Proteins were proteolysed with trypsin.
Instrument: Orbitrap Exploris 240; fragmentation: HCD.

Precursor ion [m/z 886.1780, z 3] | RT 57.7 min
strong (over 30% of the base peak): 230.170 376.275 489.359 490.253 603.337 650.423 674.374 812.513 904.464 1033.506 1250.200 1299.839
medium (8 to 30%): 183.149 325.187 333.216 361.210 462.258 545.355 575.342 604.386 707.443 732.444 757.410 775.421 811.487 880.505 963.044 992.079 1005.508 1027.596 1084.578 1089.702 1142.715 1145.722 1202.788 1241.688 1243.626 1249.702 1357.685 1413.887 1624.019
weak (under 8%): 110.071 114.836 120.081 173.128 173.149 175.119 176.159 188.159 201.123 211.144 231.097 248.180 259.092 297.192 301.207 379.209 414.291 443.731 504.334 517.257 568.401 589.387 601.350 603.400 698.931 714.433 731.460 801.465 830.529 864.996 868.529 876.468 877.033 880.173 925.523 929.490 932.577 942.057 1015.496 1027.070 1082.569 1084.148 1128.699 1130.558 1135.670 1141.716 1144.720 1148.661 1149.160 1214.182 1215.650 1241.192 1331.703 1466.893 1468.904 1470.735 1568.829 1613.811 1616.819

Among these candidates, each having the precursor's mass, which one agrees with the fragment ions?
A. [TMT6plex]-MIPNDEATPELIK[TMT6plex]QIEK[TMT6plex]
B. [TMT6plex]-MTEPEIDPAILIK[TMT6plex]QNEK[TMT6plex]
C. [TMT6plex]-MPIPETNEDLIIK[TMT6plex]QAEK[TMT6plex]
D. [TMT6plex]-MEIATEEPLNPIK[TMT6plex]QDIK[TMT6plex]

[TMT6plex]-MEIATEEPLNPIK[TMT6plex]QDIK[TMT6plex], candidate D. Looking at matched b and y ions, we get 3 for A, 4 for B, 3 for C and 30 for D.

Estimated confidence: confident, 99%
What each peak is: [(183.149, "internal-PL-CO"), (211.144, "internal-PL"), (230.170, "tag ion"), (231.097, "internal-TE"), (259.092, "internal-EE"), (325.187, "internal-PLN"), (333.216, "a1"), (361.210, "b1"), (376.275, "y1"), (462.258, "a2"), (489.359, "y2"), (490.253, "b2"), (545.355, "y5^2"), (568.401, "internal-PIK[TMT6plex]"), (575.342, "a3"), (601.350, "internal-K[TMT6plex]QD"), (603.337, "b3"), (604.386, "y3"), (650.423, "y7^2"), (674.374, "b4"), (698.931, "y8-NH3^2"), (707.443, "y8^2"), (714.433, "y4-H2O"), (732.444, "y4"), (757.410, "b5-H2O"), (775.421, "b5"), (811.487, "internal-PIK[TMT6plex]QD"), (812.513, "y10^2"), (876.468, "a6"), (877.033, "y11^2"), (880.173, "parent-H2O^3"), (880.505, "parent-NH3^3"), (904.464, "b6"), (963.044, "b13^2"), (992.079, "y13^2"), (1005.508, "a7"), (1015.496, "b7-H2O"), (1027.070, "b14^2"), (1027.596, "y14^2"), (1033.506, "b7"), (1084.148, "y15^2"), (1084.578, "b15^2"), (1089.702, "y5"), (1130.558, "b8"), (1148.661, "y16^2"), (1149.160, "y16^2+i"), (1202.788, "y6"), (1299.839, "y7"), (1357.685, "b10"), (1413.887, "y8"), (1624.019, "y10")]